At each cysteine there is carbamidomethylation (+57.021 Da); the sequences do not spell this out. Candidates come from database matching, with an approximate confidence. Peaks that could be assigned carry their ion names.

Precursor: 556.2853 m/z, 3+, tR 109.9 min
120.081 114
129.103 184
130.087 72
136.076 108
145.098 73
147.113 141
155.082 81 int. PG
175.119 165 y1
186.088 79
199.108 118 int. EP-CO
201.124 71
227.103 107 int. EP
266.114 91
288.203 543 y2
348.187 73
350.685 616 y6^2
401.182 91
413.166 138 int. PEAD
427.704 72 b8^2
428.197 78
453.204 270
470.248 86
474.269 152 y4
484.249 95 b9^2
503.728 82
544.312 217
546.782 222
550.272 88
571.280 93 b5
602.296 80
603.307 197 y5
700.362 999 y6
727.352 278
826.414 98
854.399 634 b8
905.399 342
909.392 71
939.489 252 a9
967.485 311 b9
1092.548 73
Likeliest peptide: LERGDEPGLPEADIR
Chance of being right: 99%
Mods: none
Elemental formula: C70H115N21O26
Theoretical neutral mass: 1665.8322 Da
Bonds covered: 7 of 14
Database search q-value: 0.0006
Observed mass: 1665.834 Da
Stretches of unproven order: L1-D5, E6-G8, A12-D13

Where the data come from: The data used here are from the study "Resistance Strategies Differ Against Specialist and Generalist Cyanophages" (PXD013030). Recorded for this sample: organism: Synechococcus; treatment: cyanophage infection. The protease used was trypsin. The peptide ions were fragmented by HCD; the mass spectrometer was Q Exactive.